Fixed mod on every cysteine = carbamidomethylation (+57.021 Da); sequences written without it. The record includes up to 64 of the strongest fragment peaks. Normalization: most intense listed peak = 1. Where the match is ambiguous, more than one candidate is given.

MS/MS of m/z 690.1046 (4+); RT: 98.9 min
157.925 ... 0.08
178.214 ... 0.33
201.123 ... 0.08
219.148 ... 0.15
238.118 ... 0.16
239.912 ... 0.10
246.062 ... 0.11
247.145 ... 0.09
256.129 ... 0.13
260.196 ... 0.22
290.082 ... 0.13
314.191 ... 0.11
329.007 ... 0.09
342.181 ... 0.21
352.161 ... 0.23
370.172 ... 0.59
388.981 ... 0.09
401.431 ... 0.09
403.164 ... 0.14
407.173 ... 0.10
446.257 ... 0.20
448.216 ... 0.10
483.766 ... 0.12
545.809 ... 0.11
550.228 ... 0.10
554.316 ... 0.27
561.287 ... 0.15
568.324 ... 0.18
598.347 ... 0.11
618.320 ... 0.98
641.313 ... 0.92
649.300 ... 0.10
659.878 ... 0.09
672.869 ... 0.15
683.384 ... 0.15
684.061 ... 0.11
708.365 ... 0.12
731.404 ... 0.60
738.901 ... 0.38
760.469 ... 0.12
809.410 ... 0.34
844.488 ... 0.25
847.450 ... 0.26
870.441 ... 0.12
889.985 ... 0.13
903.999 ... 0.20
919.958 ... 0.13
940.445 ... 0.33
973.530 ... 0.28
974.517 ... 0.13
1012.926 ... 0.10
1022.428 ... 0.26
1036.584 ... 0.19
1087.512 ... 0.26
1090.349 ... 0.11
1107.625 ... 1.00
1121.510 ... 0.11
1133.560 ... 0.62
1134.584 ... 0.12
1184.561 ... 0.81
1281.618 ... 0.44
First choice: RKPADLQNLAPGTNPPFMTFDGE[+14.0157]VK, very low; else RKPADLQNLAPGTNPPFMTFDGEVK[+14.0157], very low
The peaks do not settle the modification site.
Precursor neutral mass: 2756.389 Da
Ion assignments for the leading candidate:
- 446.257: y4
- 561.287: y5
- 708.365: y6
- 809.410: y7
- 940.445: y8
- 1087.512: y9
- 1184.561: y10
- 1281.618: y11
- 641.313: y11^2
- 568.324: b5
- 1036.584: b9
- 1107.625: b10
- 554.316: b10^2
- 738.901: b14^2
- 545.809: b10-NH3^2
- 672.869: b13-H2O^2
- 238.118: int PGT-H2O
- 256.129: int PGT
- 342.181: int PPF
- 370.172: int PGTN

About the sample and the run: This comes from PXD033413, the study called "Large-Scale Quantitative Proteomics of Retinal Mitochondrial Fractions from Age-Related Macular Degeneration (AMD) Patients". This sample is of Homo sapiens origin. Sample conditions: material: retinal pigment epithelium, organelle-enriched fraction; clinical group: early AMD (Minnesota Grading System stage 2). Digestion was done with trypsin. The instrument used was Orbitrap Fusion Lumos.